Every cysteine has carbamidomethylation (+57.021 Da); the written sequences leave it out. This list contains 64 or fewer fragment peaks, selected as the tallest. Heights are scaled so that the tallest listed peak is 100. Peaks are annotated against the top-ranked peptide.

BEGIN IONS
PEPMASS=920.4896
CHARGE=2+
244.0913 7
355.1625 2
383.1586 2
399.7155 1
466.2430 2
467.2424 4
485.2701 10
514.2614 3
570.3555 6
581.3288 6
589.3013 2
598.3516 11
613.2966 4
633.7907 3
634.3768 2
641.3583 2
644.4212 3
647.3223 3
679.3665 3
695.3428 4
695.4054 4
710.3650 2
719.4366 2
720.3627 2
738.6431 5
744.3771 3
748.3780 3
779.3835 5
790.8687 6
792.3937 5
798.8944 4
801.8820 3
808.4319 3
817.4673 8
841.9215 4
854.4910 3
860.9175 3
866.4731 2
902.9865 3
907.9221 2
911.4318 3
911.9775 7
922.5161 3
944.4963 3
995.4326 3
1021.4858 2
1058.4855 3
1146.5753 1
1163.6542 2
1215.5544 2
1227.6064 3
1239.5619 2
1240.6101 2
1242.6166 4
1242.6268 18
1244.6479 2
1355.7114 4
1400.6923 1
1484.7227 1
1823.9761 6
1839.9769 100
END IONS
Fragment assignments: 466.2430 = y3, 944.4963 = y7, 1242.6268 = y10, 1355.7114 = y11, 1484.7227 = y12, 485.2701 = b4, 598.3516 = b5, 695.4054 = b6, 613.2966 = y10-17(2+), 581.3288 = b5-17, 679.3665 = b12-17(2+), 911.9775 = prec-17(2+), 1839.9769 = prec
Matches:
1. LKNEIPNSHILDQYR	90%
Mods: none
Chemical formula: C81H130N24O25
Calculated monoisotopic mass: 1838.9639 Da
Explained intensity: 54%
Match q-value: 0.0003
Protein's organism: Mus musculus
Observed mass: 1838.965 Da
Residues the ladder does not order: L1-N3, N7-S8, H9-D12, Q13-R15

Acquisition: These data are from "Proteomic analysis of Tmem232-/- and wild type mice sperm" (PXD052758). Taxonomy: Mus musculus. The study asks how loss of the transmembrane protein TMEM232 causes immotile, malformed sperm and male infertility in mice. Sperm from caudal epididymides of three Tmem232 knockout and three wild-type adult mice were compared by TMT-labelled quantitative proteomics. Sample conditions: material: sperm from caudal epididymis; time: 8 weeks old; multiplexed genotypes: Tmem232 knockout and wild type. The enzyme used for digestion was trypsin. Measurements were performed with timsTOF Pro as the instrument. Fragment m/z values are singly charged equivalents where a charge could be assigned, and as recorded otherwise.